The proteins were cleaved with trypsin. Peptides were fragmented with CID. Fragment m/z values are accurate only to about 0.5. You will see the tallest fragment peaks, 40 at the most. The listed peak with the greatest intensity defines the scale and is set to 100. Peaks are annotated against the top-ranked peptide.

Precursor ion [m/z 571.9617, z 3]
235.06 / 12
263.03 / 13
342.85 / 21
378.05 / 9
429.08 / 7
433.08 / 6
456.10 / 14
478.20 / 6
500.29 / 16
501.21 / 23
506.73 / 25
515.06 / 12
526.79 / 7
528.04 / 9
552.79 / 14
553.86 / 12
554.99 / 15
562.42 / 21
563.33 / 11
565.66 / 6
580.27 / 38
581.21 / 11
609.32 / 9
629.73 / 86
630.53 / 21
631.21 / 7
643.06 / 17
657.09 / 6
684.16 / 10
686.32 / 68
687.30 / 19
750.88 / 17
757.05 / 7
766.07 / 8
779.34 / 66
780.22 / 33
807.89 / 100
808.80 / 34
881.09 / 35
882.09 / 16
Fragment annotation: [(684.16, "y5"), (478.20, "y8^2+ +GVD"), (580.27, "y10^2+ +FG"), (629.73, "y11^2+ +V"), (686.32, "y12^2+ +I"), (750.88, "y13^2+ +E"), (779.34, "y14^2+ +G"), (807.89, "y15^2+ +G"), (342.85, "b4"), (456.10, "b5 +I"), (554.99, "b6 +V"), (506.73, "y9^2+ or b11-H2O^2+")]
Sequences that fit: {"VGGEIVFGGVDPQHFR": "99%"}
Modified residues: none
Chemical formula: C78H116N22O22
Precursor mass error: -0.1 ppm
Share of listed intensity explained: 54%
Cleavages seen: 8 of 15
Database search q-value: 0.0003
Observed mass: 1712.863 Da